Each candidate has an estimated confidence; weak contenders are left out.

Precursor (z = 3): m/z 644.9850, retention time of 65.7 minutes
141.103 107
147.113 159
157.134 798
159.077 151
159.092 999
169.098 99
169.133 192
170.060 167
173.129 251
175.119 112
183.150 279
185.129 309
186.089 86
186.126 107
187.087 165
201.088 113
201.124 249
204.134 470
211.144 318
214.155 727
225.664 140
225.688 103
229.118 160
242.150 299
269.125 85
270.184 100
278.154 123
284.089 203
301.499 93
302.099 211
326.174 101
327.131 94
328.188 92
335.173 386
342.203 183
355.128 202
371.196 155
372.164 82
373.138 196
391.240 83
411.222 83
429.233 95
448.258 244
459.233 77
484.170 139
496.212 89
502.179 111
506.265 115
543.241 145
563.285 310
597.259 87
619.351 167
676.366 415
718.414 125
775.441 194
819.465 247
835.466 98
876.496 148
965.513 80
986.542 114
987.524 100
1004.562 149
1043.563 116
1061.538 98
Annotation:
mz,ion
159.092,imm(W)
214.155,a2
242.150,b2
819.465,y7
302.099,int(EGD)
284.089,int(EGD-H2O)
373.138,int(EGDA)
342.203,int(LDL)
619.351,y5
147.113,y1
371.196,b3
543.241,b5
718.414,y6
278.154,y2
506.265,y4
986.542,y9-H2O
987.524,y9-NH3
429.233,int(TVLD)
328.188,int(VLD)
391.240,y3
Putative peptide: [Carbamidomethyl]-ALEGDAEWGQTVLDLMK, probability 0.70; something else, probability 0.30
Measured neutral mass: 1931.933 Da

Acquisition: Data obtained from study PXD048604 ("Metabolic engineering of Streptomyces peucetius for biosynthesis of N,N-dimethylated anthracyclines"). In terms of species, the sample is from Streptomyces peucetius subsp. caesius. Enzymatic digestion was performed using trypsin. Fragmentation was carried out by HCD, with Q Exactive HF as the instrument.